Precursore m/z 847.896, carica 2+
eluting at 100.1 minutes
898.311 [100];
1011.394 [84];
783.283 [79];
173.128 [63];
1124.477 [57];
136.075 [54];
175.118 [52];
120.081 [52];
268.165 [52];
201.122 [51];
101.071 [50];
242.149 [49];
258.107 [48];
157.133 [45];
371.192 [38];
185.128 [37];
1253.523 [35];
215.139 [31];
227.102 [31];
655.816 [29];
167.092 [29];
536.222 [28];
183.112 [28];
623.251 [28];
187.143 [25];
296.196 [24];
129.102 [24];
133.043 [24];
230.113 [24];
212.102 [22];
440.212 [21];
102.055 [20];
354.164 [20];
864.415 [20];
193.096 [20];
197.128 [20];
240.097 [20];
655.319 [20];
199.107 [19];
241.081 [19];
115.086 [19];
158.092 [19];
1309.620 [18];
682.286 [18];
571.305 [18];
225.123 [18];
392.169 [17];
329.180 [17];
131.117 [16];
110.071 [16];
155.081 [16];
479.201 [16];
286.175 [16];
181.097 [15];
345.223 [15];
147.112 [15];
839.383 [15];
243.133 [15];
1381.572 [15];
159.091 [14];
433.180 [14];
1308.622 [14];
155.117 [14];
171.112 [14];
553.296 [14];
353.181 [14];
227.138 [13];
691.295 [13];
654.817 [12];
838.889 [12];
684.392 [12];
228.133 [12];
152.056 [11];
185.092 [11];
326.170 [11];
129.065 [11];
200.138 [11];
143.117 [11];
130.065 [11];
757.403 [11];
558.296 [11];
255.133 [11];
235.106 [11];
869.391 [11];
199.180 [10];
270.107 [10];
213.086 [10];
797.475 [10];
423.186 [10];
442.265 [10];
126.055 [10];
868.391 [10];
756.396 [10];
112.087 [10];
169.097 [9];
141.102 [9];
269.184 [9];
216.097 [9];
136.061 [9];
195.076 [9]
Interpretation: LSIQELLDC[Carbamidomethyl]SGSGC[Carbamidomethyl]R, high, 99%
Elemental formula: C67H115N21O26S2 | Explained intensity: 44% | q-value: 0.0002 | Order not fixed by the main ion series: L1-S2, G13-C14
Peak annotations: {"101.071": "Q immonium", "102.055": "E immonium", "112.087": "R-NH3 immonium", "133.043": "C(cam) immonium", "158.092": "y1-NH3", "173.128": "a2", "175.118": "y1", "183.112": "b2-H2O", "201.122": "b2", "296.196": "b3-H2O", "329.180": "int(SIQ)", "353.181": "int(IQE-H2O)", "371.192": "int(IQE)", "392.169": "y3", "442.265": "b4", "479.201": "y4", "536.222": "y5", "553.296": "b5-H2O", "571.305": "b5", "623.251": "y6", "682.286": "y12-H2O 2+", "684.392": "b6", "691.295": "y12 2+", "783.283": "y7", "797.475": "b7", "838.889": "precursor-H2O 2+", "839.383": "precursor-NH3 2+", "898.311": "y8", "1011.394": "y9", "1124.477": "y10", "1253.523": "y11", "1381.572": "y12"}

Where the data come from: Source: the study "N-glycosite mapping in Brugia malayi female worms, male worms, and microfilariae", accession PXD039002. The sample was prepared from Brugia malayi. Sample details: material: microfilariae; time: microfilariae; treatment: PNGase F deglycosylation in 18O water; extract: total tryptic peptides (no enrichment). Peptides were generated by digestion with trypsin. How were the spectra acquired? On Q Exactive, using HCD.